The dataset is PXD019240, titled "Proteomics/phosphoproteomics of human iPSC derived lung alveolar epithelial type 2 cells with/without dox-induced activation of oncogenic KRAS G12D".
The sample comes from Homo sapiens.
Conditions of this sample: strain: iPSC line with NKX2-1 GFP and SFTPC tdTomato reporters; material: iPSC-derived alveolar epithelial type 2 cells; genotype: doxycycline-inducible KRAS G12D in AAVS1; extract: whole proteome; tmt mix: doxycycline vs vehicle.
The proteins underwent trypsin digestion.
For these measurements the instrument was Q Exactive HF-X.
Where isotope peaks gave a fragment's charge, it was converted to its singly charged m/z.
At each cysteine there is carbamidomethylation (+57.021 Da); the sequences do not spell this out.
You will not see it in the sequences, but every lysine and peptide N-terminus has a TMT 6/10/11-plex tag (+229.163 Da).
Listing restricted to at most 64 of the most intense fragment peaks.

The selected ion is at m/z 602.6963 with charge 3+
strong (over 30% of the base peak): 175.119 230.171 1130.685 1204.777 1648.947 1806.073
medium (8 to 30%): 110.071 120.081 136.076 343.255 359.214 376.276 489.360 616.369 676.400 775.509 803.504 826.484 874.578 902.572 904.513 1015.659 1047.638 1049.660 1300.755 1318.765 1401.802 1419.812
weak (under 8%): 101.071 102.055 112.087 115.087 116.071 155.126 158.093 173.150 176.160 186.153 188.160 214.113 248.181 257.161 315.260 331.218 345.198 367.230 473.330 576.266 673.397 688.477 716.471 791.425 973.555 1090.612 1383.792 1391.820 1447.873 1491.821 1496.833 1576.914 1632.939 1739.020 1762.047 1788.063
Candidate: EKSVIDTSTIVR (99%)
Formula: C73[13C]8H142N18[15N]2O25
Calculated mass: 1805.0664 Da
Precursor error: +0.4 ppm
Matched intensity: 58%
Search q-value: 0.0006
Protein: Striatin (STRN, O43815)
Protein positions: 257-268
Species: Homo sapiens
Neutral mass: 1805.067 Da
Peak identities:
ion	m/z
p	1806.07
intact tag	230.17
y1	175.12
b6	1130.69
y6	676.40
a4	874.58
b4	902.57
b9-H2O	1401.80
b8	1318.77
b3	803.50
b8-H2O	1300.76
b9	1419.81
a3	775.51
b7++	616.37
y8	904.51
b1	359.21
b5	1015.66
y1-NH3	158.09
y7	791.43
y2-NH3	257.16
a1	331.22
imm(R-NH3)	112.09
y11	1447.87
a9	1391.82
a2	688.48
y10	1090.61
imm(E)	102.06
b2	716.47